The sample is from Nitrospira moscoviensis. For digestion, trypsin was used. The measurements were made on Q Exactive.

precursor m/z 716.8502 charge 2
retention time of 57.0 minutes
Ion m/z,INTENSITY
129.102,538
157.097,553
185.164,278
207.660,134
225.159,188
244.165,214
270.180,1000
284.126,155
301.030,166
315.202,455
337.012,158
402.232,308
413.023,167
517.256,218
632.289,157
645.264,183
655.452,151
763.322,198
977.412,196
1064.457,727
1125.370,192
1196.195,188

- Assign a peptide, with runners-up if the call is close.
  GVLVSDVMDDSPAK 0.99

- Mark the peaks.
  y3: 315.202
y4: 402.232
y5: 517.256
y6: 632.289
y7: 763.322
y9: 977.412
y10: 1064.457
b2: 157.097
b3: 270.180
a2: 129.102

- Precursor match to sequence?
  Since the calculated m/z is 716.8530, the error works out to -4.0 ppm.

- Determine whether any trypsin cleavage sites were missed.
  None were missed.

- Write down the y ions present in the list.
  y3, y4, y5, y6, y7, y9 and y10.

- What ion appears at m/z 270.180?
  The signal at m/z 270.180 corresponds to b3, namely the first 3 residues (GVL), charge 1+.